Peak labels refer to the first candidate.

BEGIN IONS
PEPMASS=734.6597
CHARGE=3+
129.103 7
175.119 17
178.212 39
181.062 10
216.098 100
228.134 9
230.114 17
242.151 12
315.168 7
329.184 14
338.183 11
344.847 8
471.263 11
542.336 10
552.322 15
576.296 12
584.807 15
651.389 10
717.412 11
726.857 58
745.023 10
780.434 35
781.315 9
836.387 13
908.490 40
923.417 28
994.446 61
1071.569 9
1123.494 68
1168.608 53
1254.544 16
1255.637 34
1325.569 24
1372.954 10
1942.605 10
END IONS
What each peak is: y1 at 175.119, b2 at 216.098, int. LN at 228.134, int. QL at 242.151, int. LNS at 315.168, b3 at 329.184, y7 at 836.387, y8 at 923.417, y9 at 994.446, y10 at 1123.494, y11 at 1254.544, y12 at 1325.569
Potential peptides:
1) SQLNSLSM[+15.9949]AMEASSDDDTKR (prob. 90%)
PTMs: oxidation on M8
Molecular formula: C85H144N26O38S2
Bonds covered: 9 of 19
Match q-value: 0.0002
Measured neutral mass: 2200.957 Da
Residues whose order the peaks leave open: S1-Q2, N4-M8, S14-K19

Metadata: Species in the dataset: Spodoptera frugiperda and Trichoplusia ni. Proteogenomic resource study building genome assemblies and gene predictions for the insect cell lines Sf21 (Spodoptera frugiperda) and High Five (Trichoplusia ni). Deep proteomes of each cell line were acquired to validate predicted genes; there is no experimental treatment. The sample: strain: High Five; material: cells; extract: tryptic peptides, high pH reversed-phase prefractionated; method: MaxQuant Andromeda peak list, HCD FTMS. Digestion: trypsin. The software merged each recognised isotope cluster into one peak at charge 1.